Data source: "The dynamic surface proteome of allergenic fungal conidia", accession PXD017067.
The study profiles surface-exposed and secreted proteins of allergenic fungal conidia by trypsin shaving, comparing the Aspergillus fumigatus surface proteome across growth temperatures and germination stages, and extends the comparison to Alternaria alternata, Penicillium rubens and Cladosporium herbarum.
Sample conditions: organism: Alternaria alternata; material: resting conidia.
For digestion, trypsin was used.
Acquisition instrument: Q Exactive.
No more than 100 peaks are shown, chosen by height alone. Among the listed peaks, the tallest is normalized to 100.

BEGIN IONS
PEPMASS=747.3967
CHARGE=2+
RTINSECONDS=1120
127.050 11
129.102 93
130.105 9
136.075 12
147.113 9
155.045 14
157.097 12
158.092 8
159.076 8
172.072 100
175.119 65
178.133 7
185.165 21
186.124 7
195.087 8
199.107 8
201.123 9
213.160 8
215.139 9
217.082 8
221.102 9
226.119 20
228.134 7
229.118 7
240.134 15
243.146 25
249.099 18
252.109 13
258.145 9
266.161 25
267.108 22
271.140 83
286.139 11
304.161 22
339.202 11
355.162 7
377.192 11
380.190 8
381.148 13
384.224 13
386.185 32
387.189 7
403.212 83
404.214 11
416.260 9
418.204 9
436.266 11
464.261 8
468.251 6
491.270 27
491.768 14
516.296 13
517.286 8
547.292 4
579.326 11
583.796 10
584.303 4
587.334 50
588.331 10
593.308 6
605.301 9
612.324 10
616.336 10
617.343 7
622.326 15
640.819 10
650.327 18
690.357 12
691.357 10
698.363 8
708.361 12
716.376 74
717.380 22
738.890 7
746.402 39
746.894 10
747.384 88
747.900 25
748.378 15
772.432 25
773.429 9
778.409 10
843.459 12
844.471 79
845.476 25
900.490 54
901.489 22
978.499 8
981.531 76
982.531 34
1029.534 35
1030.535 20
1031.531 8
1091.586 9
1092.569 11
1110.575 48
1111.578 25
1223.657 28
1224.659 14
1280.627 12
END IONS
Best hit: GNVLEHKEAIPMR, probability 99%
Calculated mass: 1492.7820 Da; Precursor error: -2.1 ppm; Matched intensity: 56%; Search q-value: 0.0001; Precursor neutral mass: 1492.779 Da; Termini: one end was not made by the enzyme; Stretches of unproven order: G1-N2, P11-M12
Identified fragments:
* 155.045 = b2-NH3
* 158.092 = y1-NH3
* 172.072 = b2
* 175.119 = y1
* 185.165 = int VL-CO
* 213.160 = int VL
* 240.134 = int KE-H2O
* 243.146 = a3
* 249.099 = int EH-H2O
* 258.145 = int KE
* 266.161 = int HK
* 267.108 = int EH
* 271.140 = b3
* 380.190 = int LEH
* 384.224 = b4
* 386.185 = y3-NH3
* 387.189 = y3-NH3 isotope
* 403.212 = y3
* 404.214 = y3 isotope
* 491.270 = y8^2+
* 491.768 = y8^2+ isotope
* 516.296 = y4
* 587.334 = y5
* 650.327 = b6
* 698.363 = y6-H2O
* 716.376 = y6
* 717.380 = y6 isotope
* 738.890 = p-NH3^2+
* 844.471 = y7
* 845.476 = y7 isotope
* 978.499 = b9
* 981.531 = y8
* 982.531 = y8 isotope
* 1091.586 = b10
* 1092.569 = y9-H2O
* 1110.575 = y9
* 1111.578 = y9 isotope
* 1223.657 = y10
* 1224.659 = y10 isotope